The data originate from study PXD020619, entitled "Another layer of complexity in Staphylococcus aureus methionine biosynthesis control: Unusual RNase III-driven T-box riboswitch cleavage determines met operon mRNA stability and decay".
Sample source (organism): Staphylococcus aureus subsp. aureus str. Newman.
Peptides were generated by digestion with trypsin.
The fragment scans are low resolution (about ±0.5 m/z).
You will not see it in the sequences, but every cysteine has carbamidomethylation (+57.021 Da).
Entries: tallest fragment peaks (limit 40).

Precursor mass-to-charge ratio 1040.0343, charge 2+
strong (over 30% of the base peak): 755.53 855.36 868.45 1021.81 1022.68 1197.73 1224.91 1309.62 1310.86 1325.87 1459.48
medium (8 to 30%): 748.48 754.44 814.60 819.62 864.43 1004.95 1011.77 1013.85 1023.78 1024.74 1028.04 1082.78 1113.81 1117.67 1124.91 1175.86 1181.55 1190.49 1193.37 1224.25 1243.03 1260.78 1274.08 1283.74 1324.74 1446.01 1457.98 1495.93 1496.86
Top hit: ETLDYFIDTLISIAEEAK[Label:13C(6)15N(2)] [good]
Mods: a heavy SILAC label on K18
Formula: C88[13C]6H147N17[15N]2O33
Theoretical neutral mass: 2078.0551 Da
Precursor mass error: -0.5 ppm
Intensity explained: 25%
Protein: Probable glycine dehydrogenase (decarboxylating) subunit 2 (gcvPB, A6QH79)
Location: 435-452
Protein's organism: Staphylococcus aureus
Residues whose order the peaks leave open: E1-Y5, T9-I11, S12-K18
Assigned peaks: y7 at 755.53 | b7-H2O at 864.43 | y8 or y15++ at 868.45 | y10 at 1082.78 | y11 at 1197.73 | y12 at 1310.86 | b11 at 1324.74 | y13 at 1457.98